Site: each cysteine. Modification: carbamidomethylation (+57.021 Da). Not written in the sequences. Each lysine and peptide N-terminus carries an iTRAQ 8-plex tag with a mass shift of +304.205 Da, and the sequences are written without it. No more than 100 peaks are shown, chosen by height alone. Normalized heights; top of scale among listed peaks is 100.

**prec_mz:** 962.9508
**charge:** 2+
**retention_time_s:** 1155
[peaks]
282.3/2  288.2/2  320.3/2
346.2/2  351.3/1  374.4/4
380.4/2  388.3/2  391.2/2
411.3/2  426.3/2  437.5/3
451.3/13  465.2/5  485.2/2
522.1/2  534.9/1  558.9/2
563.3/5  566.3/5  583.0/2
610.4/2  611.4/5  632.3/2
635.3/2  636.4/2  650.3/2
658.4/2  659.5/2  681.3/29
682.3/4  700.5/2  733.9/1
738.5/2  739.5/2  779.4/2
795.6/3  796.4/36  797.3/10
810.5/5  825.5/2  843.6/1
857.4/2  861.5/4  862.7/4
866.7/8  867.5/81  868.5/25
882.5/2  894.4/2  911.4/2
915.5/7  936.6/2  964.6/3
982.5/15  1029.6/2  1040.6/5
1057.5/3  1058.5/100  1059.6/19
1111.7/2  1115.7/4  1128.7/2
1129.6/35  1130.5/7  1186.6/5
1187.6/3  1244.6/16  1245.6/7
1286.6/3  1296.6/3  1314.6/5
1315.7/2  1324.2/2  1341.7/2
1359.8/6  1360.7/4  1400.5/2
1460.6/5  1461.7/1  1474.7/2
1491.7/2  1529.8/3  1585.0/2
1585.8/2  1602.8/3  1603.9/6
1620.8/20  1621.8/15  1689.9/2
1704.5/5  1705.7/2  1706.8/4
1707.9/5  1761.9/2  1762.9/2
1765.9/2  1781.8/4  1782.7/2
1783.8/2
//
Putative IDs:
1. CTDDFN[+0.9840]GAQCK 0.99
Mods: deamidation on N6
Calculated monoisotopic mass: 1923.8916 Da
Mass error: -2.4 ppm
Share of listed intensity explained: 69%
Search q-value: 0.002
Order not fixed by the main ion series: none
Marked peaks: {"451.3": "y1", "465.2": "b1", "566.3": "b2", "611.4": "y2", "681.3": "b3", "682.3": "b3 iso1", "739.5": "y3", "796.4": "b4", "797.3": "b4 iso1", "810.5": "y4", "867.5": "y5", "868.5": "y5 iso1", "915.5": "a5", "982.5": "y6", "1040.6": "b6-H2O", "1058.5": "b6", "1059.6": "b6 iso1", "1129.6": "y7", "1130.5": "y7 iso1", "1186.6": "b8", "1187.6": "b8 iso1", "1244.6": "y8", "1245.6": "y8 iso1", "1286.6": "a9", "1296.6": "b9-H2O", "1314.6": "b9", "1315.7": "b9 iso1", "1460.6": "y10", "1461.7": "y10 iso1", "1474.7": "b10"}

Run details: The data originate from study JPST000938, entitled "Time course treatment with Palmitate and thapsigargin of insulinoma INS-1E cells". Derived from Rattus rattus. The digesting enzyme was trypsin. Fragmentation: CID; instrument: LTQ Orbitrap Velos. The fragment scans are low resolution (about ±0.5 m/z).